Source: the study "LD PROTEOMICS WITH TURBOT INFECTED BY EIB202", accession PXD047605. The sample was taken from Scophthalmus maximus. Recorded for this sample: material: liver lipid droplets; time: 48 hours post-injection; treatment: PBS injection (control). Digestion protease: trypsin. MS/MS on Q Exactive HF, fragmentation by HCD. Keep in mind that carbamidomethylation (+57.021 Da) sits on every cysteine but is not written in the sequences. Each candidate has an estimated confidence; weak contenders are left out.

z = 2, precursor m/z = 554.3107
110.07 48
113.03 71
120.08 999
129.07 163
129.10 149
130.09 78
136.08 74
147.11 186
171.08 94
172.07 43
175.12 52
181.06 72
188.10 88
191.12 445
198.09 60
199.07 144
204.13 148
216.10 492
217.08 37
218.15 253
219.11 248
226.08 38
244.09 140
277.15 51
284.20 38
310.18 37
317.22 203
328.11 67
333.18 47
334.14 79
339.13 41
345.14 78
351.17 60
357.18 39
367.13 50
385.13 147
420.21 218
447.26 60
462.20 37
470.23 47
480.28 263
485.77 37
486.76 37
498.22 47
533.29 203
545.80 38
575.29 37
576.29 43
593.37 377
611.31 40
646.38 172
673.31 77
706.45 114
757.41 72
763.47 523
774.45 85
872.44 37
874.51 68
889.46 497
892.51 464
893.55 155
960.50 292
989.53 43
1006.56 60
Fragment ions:
* 129.10 = y(1)-H2O
* 130.09 = y(1)-NH3
* 136.08 = Imm-Y
* 147.11 = y(1)
* 188.10 = a(2)
* 198.09 = b(2)-H2O
* 199.07 = b(2)-NH3
* 216.10 = b(2)
* 218.15 = y(2)
* 226.08 = int. NE-H2O
* 244.09 = int. NE
* 277.15 = int. LY
* 284.20 = int. GLL
* 317.22 = y(3)
* 328.11 = b(3)-NH3
* 345.14 = b(3)
* 385.13 = b(4)-NH3
* 447.26 = int. GLLY
* 480.28 = y(4)
* 498.22 = b(5)-NH3
* 545.80 = precursor-NH3^2+
* 593.37 = y(5)
* 611.31 = b(6)-NH3
* 706.45 = y(6)
* 763.47 = y(7)
* 874.51 = y(8)-H2O
* 892.51 = y(8)
* 989.53 = y(9)-NH3
* 1006.56 = y(9)
Leading candidate: TNEGLLYVAK (confidence 0.90)
Modifications: none
Formula: C50H82N12O16
Calculated monoisotopic mass: 1106.5972 Da
Error: +8.7 ppm
Backbone bonds with an ion: 9 of 9
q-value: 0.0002
Neutral mass: 1106.607 Da
Order not shown by the fragments: none
Another precursor seems to contribute: FADQLLSEGK (2+), giving y(2) 204.13, b(2) 219.11, y(3) 333.18, y(4) 420.21, b(4) 462.20, y(5) 533.29, b(5) 575.29, y(6) 646.38, y(8) 889.46, y(9) 960.50